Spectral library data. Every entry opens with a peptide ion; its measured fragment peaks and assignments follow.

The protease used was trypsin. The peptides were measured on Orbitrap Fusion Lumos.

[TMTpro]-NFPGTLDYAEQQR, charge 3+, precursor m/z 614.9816
```text
120.081, 87 = Imm-F
136.076, 179 = Imm-Y
175.119, 91 = y1
226.809, 36
226.822, 623
228.134, 33
229.118, 35 = int. LD
230.171, 33
238.119, 76 = int. PGT-H2O
240.098, 39
251.103, 28
256.129, 63 = int. PGT
286.151, 32 = y2-NH3
303.178, 46 = y2
305.214, 37 = cleaved tag
309.156, 30
323.208, 53
325.151, 48
339.194, 45
360.702, 41
388.225, 45
388.291, 37
402.222, 49
419.258, 544 = b1
431.235, 155 = y3
434.260, 80
436.226, 48
444.766, 135
451.320, 216
464.758, 47
466.229, 51
484.239, 97 = int. PGTLD
516.279, 74
538.331, 316 = a2
542.267, 39 = y4-H2O
560.279, 311 = y4
563.301, 235
565.325, 71
566.326, 1000 = b2
582.361, 187
597.321, 42
604.363, 209
631.315, 496 = y5
695.448, 71
720.400, 269 = b4
745.538, 33
760.387, 72
777.347, 45 = y6-NH3
788.412, 55
793.450, 46 = a5
794.379, 519 = y6
803.436, 223 = b5-H2O
821.448, 184 = b5
845.471, 32
871.448, 60
889.460, 40
891.396, 60 = y7-H2O
892.383, 34 = y7-NH3
909.406, 593 = y7
928.509, 84
946.526, 36
1022.489, 102 = y8
1049.558, 136 = b7
1180.557, 72 = y10
```
Confidence: 99%

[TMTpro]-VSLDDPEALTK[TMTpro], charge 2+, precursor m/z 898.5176
```text
207.592, 40
226.243, 40
226.822, 1000
230.169, 64
243.328, 57
305.214, 81 = cleaved tag
329.036, 47
376.288, 60 = a1
404.283, 176 = b1
451.318, 151 = y1
491.314, 60 = b2
542.617, 49
552.367, 107 = y2
637.431, 45
665.447, 71 = y3
719.422, 114 = b4
736.490, 67 = y4
745.351, 73
807.467, 55
834.452, 352 = b5
885.515, 43
962.580, 358 = y6
1009.109, 53
1015.837, 45
1060.546, 69 = b7
1077.607, 72 = y7
1179.513, 49
1354.266, 51
1392.753, 70 = y10
1634.896, 90
1635.846, 52
1639.805, 61
1640.902, 97
```
Confidence: 99%